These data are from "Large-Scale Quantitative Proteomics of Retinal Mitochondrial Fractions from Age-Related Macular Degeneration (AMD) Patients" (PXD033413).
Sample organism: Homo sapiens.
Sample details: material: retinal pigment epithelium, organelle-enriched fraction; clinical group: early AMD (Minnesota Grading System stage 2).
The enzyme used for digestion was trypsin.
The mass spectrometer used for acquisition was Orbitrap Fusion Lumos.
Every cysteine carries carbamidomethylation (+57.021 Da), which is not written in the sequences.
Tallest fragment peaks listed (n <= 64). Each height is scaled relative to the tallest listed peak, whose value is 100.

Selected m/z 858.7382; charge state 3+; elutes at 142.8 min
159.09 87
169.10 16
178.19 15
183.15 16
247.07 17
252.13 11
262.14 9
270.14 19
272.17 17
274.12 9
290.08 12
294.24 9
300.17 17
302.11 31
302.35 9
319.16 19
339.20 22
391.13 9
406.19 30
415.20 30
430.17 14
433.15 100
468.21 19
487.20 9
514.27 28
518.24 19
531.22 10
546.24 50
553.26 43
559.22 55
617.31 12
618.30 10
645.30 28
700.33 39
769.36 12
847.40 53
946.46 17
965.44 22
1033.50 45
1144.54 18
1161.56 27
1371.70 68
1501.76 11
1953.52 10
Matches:
1. MDWLVPATCEPIQSVFFFSGDK: 0.99
Modified residues: only the fixed ones; Chemical formula: C119H172N26O34S2; Calculated mass: 2573.1971 Da; Precursor mass error: -1.7 ppm; Backbone bonds with an ion: 13 of 21; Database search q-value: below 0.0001; From protein: Vitronectin (VTN, P04004); Position in protein: 422-443; Organism: Homo sapiens; Neutral mass: 2573.193 Da; Order taken from the database: M1-D2, P6-E10, P11-I12, G20-K22
Identified fragments:
- W immonium, 159.09
- int PA, 169.10
- b2, 247.07
- int PAT-18, 252.13
- int PAT, 270.14
- int WL-28, 272.17
- int DW-28, 274.12
- int CE, 290.08
- int WL, 300.17
- int DW, 302.11
- y3, 319.16
- int PIQ, 339.20
- int TCE, 391.13
- y4, 406.19
- y7-18^2, 415.20
- int PATC, 430.17
- b3, 433.15
- a4, 518.24
- b4, 546.24
- y5, 553.26
- int PATCE, 559.22
- a5, 617.31
- b5, 645.30
- y6, 700.33
- y7, 847.40
- y8, 946.46
- y9, 1033.50
- y10-17, 1144.54
- y10, 1161.56
- y12, 1371.70